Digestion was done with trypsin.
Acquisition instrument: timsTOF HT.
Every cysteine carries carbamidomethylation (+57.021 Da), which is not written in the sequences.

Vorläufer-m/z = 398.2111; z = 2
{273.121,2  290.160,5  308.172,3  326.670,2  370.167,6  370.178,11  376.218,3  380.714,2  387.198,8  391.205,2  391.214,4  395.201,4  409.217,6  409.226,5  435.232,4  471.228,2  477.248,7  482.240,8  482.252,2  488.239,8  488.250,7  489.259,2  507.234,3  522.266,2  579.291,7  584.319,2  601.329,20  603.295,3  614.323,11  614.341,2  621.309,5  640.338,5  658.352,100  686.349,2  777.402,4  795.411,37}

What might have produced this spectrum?
HGITPDR
Reliability: 99%

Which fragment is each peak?
y2-NH3+: 273.121
b3-H2O+: 290.160
b3+: 308.172
y3-NH3+: 370.167
y3+: 387.198
b4-H2O+: 391.205
b4+: 409.217
y4+: 488.250
y5+: 601.329
b6-H2O+: 603.295
y6-H2O+: 640.338
y6+: 658.352
parent+: 795.411